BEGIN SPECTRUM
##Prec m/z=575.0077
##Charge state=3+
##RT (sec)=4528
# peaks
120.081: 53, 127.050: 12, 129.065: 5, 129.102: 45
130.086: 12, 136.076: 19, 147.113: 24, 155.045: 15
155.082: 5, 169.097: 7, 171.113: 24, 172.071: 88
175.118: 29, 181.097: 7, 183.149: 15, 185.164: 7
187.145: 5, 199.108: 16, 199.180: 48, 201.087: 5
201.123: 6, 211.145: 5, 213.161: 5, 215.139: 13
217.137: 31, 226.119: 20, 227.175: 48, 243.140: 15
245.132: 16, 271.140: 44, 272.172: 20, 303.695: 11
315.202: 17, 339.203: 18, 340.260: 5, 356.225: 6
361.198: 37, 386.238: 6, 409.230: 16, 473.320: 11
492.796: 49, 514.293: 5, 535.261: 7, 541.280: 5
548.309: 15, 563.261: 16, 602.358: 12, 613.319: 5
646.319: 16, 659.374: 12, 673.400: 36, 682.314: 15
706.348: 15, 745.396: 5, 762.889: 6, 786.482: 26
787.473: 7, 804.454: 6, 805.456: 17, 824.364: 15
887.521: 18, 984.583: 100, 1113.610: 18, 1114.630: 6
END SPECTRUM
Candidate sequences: {"GNVILLEPTIAEAVKR": "99%"}
Modified residues: none
Molecular formula: C77H135N21O23
Calculated monoisotopic mass: 1722.0040 Da
Organism: Streptococcus mutans
Observed mass: 1722.001 Da
Residues the ladder does not order: G1-N2, I4-E7, A13-K15
Annotation: y1 175.118, y4 473.320, y5 602.358, y6 673.400, y7 786.482, y8 887.521, y9 984.583, y9²⁺ 492.796, b2 172.071, b3 271.140, y10-H2O²⁺ 548.309, b2-NH3 155.045, ILL internal 340.260

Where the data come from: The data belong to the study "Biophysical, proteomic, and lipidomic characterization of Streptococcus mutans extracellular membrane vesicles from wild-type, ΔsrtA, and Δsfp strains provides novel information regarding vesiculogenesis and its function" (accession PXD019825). This sample is of Streptococcus mutans serotype C origin. The sample: material: cytoplasmic membrane; medium: Terleckyj defined medium; genotype: srtA deletion. The digestion used trypsin. Instrument used: Q Exactive HF.